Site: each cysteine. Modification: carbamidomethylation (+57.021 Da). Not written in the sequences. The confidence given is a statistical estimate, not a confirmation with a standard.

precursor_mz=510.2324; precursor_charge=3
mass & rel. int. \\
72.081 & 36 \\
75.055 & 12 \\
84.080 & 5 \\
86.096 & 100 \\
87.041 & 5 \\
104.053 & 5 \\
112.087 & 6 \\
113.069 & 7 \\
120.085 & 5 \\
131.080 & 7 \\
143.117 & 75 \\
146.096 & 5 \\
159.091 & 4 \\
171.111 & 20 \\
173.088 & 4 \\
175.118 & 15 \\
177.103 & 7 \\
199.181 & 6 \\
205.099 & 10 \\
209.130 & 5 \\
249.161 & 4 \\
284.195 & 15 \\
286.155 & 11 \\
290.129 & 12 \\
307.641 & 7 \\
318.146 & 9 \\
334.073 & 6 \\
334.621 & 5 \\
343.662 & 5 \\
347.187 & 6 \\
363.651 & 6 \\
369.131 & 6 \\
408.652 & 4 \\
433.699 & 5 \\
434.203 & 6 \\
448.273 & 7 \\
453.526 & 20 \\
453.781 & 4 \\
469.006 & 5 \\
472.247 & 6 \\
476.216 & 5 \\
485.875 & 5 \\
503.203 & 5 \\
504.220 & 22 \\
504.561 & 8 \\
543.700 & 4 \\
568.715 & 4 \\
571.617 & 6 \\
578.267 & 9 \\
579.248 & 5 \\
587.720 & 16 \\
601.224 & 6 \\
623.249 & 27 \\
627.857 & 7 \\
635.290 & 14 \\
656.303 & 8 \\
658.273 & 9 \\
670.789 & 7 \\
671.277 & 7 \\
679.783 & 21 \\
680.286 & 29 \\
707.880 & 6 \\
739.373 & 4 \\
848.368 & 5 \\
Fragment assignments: 175.118 y1 +R; 578.267 y5; 635.290 y6 +G; 318.146 y6(2+); 587.720 y11(2+); 623.249 y12(2+) +A; 679.783 y13(2+) +L; 453.526 y13(3+); 171.111 b2 +GI; 284.195 b3 +L; 579.248 b6 +AAD[Cation:K]; 543.700 y10-NH3(2+); 670.789 y13-H2O(2+); 671.277 y13-NH3(2+); 143.117 a2; 504.220 precursor-H2O(3+); 504.561 precursor-NH3(3+); 72.081 Imm-V; 86.096 Imm-L/I; 104.053 Imm-M; 112.087 Imm-R-NH3; 680.286 y13(2+)+i
Candidate peptides:
#1 GILAADESVGTMGNR with a potassium ion in place of a proton (+37.956 Da); the site is not settled (0.90)
Protein: Fructose-bisphosphate aldolase B (ALDOB, P05062)
Position in protein: 29-43

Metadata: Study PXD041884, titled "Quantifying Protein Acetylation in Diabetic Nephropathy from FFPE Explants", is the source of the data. This sample is of Homo sapiens origin. Sample conditions: material: kidney explant tissue (formalin-fixed paraffin-embedded); clinical group: non-diabetic control. The protease used was trypsin. Fragmentation: CID; instrument: 6550 iFunnel Q-TOF LC/MS.